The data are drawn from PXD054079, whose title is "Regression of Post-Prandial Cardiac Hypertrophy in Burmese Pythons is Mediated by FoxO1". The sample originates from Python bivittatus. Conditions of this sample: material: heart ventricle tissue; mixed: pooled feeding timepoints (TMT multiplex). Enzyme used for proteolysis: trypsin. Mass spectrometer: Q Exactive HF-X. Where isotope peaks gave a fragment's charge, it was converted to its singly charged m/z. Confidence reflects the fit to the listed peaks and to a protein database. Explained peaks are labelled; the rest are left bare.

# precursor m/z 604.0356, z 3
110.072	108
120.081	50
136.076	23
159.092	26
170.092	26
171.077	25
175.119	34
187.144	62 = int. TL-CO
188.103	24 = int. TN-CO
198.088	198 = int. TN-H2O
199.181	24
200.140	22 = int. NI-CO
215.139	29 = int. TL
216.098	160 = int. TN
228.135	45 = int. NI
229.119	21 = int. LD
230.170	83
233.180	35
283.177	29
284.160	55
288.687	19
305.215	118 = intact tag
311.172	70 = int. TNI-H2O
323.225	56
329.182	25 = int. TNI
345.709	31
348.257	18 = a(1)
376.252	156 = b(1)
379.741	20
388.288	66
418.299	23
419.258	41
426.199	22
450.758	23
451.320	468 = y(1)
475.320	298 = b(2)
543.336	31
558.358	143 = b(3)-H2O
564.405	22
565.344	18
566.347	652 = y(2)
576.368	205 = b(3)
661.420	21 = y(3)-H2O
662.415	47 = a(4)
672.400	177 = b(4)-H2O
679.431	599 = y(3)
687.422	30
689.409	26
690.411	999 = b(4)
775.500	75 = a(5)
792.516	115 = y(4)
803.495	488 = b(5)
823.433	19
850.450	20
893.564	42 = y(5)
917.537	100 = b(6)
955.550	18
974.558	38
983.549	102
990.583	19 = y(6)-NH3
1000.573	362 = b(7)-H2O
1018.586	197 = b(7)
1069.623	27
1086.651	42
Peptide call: [TMTpro]-AVTNINTLLDK[TMTpro], 99%
Formula: C68[13C]14H142N16[15N]4O24
Calculated monoisotopic mass: 1809.0857 Da
Cleavages seen: 10 of 10
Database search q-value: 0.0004
Protein: E3 ubiquitin-protein ligase UBR4 (UBR4, A0A9F5IM08)
Position in protein: 3626-3636
Organism: Python bivittatus
Neutral mass: 1809.085 Da
Residues whose order the peaks leave open: none